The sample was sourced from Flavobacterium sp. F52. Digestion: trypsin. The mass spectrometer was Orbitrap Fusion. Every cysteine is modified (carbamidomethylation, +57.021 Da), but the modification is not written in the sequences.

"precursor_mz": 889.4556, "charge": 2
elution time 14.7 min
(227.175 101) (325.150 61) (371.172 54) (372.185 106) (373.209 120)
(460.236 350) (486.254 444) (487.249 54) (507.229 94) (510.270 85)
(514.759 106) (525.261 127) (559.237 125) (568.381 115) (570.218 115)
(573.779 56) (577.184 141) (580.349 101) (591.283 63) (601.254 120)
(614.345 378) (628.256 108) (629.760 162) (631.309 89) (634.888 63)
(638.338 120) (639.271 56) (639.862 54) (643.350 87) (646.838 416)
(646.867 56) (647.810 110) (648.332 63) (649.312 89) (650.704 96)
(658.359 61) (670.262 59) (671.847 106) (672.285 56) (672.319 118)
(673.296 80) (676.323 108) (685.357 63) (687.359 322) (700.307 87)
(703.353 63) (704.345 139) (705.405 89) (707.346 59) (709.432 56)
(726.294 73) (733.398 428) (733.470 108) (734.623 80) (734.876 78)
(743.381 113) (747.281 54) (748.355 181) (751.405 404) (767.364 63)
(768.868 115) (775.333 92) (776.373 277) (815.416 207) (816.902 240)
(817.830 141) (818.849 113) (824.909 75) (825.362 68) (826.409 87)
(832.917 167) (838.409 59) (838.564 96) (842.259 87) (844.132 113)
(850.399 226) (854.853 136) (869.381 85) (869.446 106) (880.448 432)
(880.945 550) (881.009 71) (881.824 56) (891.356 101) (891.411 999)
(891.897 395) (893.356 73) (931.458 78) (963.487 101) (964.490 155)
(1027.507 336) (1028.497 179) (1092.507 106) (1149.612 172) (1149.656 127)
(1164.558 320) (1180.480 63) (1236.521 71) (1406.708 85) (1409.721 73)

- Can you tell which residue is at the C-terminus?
  Lysine, K.

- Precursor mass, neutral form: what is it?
  1776.897 Da, found by subtracting 1.00728 from the m/z and multiplying the difference by 2.

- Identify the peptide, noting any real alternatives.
  1) IIGSDKHPDALGNSPEK - 0.99

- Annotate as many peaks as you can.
  373.209: y3 +PEK, 460.236: y4 +S, 631.309: y6 +GN, 815.416: y8 +AL, 1027.507: y10 +PD, 1164.558: y11 +H, 646.838: y12(2+) +K, 704.345: y13(2+) +D, 776.373: y15(2+) +GS, 832.917: y16(2+) +I, 227.175: b2 +II, 486.254: b5 +GSD, 614.345: b6 +K, 751.405: b7 +H, 963.487: b9 +PD, 703.353: b14(2+), 573.779: y11-18(2+), 767.364: y15-18(2+), 733.398: b7-18, 743.381: b15-17(2+), 880.448: p-18(2+), 880.945: p-17(2+), 372.185: int LGNS

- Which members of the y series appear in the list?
  y3, y4, y6, y8, y10, y11, y12, y13, y15 and y16.

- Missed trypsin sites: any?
  Yes: after K6 (1 in all).

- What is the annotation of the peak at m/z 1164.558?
  The identity of the m/z 1164.558 peak is y11: the last 11 residues (HPDALGNSPEK), charge 1+.

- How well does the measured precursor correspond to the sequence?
  m/z calculated: 889.4576. Resulting error: -2.2 ppm.